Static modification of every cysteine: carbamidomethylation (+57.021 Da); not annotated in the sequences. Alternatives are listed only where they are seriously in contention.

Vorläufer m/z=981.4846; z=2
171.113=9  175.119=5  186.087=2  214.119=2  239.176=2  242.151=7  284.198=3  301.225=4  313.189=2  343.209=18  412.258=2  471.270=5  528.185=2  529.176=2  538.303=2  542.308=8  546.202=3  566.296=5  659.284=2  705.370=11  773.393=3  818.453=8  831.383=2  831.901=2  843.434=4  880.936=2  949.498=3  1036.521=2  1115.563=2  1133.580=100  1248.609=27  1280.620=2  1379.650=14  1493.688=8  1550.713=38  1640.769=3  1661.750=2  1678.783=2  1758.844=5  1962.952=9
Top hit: VALQGNMDPSMLYAQPAR
Match confidence: almost certain
PTMs: none
Molecular formula: C84H136N24O26S2
Monoisotopic mass: 1960.9499 Da
Mass error: +2.4 ppm
Share of listed intensity explained: 85%
Backbone bonds with an ion: 15 of 17
Order not fixed by the main ion series: V1-A2, P16-A17
Matched peaks: 171.113 (b2); 175.119 (y1); 186.087 (int(QG)); 242.151 (int(LQ)); 284.198 (b3); 313.189 (int(ALQ)); 343.209 (y3); 412.258 (b4); 471.270 (y4); 542.308 (y5); 566.296 (b6-NH3); 705.370 (y6); 818.453 (y7); 831.383 (y15-NH3(2+)); 949.498 (y8); 1036.521 (y9); 1115.563 (y10-H2O); 1133.580 (y10); 1248.609 (y11); 1379.650 (y12); 1493.688 (y13); 1550.713 (y14); 1661.750 (y15-NH3); 1678.783 (y15)

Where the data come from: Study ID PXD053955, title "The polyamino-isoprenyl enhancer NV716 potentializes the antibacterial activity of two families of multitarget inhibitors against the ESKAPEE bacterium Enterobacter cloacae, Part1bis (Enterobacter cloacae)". Origin (species): Enterobacter cloacae. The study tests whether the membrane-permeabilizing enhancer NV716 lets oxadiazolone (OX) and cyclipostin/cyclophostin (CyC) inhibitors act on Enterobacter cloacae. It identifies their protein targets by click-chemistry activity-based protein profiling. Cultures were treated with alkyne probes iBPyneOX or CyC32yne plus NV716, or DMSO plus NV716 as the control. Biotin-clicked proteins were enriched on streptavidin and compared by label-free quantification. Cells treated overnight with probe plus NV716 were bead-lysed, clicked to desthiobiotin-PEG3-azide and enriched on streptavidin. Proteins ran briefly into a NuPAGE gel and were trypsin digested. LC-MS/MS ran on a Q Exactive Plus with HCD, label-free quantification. Recorded for this sample: strain: ATCC 23355; material: cell lysate; extract: streptavidin enrichment of click-labelled proteins. Digestion was done with trypsin. The mass spectrometer used for acquisition was Q Exactive Plus. Multiply charged fragments may be listed at their singly charged m/z, since the data were charge-deconvoluted.